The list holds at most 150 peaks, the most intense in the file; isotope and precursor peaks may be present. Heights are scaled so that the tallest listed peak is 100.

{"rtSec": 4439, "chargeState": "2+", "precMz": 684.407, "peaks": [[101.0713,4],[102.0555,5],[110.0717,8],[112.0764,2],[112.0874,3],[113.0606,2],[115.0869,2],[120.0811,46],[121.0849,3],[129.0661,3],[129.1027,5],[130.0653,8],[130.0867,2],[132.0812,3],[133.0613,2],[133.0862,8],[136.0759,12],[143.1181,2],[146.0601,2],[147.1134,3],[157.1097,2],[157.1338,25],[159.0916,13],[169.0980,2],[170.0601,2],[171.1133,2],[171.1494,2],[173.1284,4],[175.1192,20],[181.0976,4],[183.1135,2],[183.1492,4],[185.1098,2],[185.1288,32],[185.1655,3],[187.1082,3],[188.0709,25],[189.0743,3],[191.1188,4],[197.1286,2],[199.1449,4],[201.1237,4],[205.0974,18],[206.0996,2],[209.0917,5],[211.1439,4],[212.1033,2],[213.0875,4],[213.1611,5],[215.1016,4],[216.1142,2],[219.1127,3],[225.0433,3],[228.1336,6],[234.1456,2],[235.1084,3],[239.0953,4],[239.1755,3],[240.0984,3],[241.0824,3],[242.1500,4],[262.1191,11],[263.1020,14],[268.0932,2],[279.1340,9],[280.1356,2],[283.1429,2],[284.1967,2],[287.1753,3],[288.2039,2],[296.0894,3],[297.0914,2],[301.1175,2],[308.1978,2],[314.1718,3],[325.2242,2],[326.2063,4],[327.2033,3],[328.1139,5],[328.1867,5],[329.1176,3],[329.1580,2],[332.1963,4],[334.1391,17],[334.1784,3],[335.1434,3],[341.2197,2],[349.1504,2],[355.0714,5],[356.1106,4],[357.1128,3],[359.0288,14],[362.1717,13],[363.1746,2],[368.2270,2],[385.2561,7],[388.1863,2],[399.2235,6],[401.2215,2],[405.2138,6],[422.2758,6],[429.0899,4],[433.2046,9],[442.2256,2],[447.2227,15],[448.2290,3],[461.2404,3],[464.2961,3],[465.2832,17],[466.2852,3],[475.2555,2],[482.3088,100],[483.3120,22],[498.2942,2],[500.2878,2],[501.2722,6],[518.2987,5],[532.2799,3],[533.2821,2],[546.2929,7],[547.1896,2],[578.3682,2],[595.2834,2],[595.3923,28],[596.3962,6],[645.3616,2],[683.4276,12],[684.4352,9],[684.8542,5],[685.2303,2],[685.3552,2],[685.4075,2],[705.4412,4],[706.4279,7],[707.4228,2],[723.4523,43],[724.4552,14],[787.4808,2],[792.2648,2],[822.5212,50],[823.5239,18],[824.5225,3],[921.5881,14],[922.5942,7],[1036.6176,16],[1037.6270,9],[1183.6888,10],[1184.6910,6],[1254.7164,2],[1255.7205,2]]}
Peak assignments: 482.3088 (y4+) | 822.5212 (y7+) | 120.0811 (immonium F) | 723.4523 (y6+) | 185.1288 (b2+) | 595.3923 (y5+) | 157.1338 (a2+) | 483.3120 (y4+ iso1) | 175.1192 (y1+) | 823.5239 (y7+ iso1) | 334.1391 (internal AFD) | 465.2832 (y4-NH3+) | 1036.6176 (y9+) | 447.2227 (b4+) | 921.5881 (y8+) | 263.1020 (internal FD) | 724.4552 (y6+ iso1) | 362.1717 (internal FDV) | 1183.6888 (y10+) | 1037.6270 (y9+ iso1) | 706.4279 (y6-NH3+) | 385.2561 (y3+) | 546.2929 (b5+) | 922.5942 (y8+ iso1) | 596.3962 (y5+ iso1) | 228.1336 (internal VQ) | 1184.6910 (y10+ iso1) | 518.2987 (a5+) | 101.0713 (immonium Q) | 183.1492 (internal LP-CO) | 211.1439 (internal LP) | 242.1500 (internal QL) | 215.1016 (internal DV) | 332.1963 (b3+) | 199.1449 (internal VV) | 191.1188 (internal AF-CO) | 219.1127 (internal AF) | 327.2033 (internal VVQ) | 235.1084 (internal FD-CO) | 187.1082 (internal DV-CO) | 314.1718 (internal DVV) | 121.0849 (immonium F iso1) | 466.2852 (y4-NH3+ iso1) | 461.2404 (internal FDVV) | 824.5225 (y7+ iso2) | 448.2290 (b4+ iso1) | 464.2961 (y4-H2O+) | 112.0874 (immonium R-NH3) | 335.1434 (internal AFD iso1) | 171.1494 (internal VV-CO) | 1254.7164 (y11+) | 288.2039 (y2+) | 341.2197 (internal VQL) | 645.3616 (b6+) | 368.2270 (y3-NH3+) | 308.1978 (internal LPP) | 578.3682 (y5-NH3+) | 1255.7205 (y11+ iso1) | 363.1746 (internal FDV iso1) | 157.1097 (y1-H2O+)
Peptide: LAFDVVQLPPLR (0.99)
PTMs: none
Chemical formula: C65H106N16O16
Calculated mass: 1366.7973 Da
Intensity explained: 63%
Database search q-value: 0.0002
Residues the ladder does not order: none

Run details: The digesting enzyme was trypsin. Spectra from Q Exactive HF, fragmentation method HCD.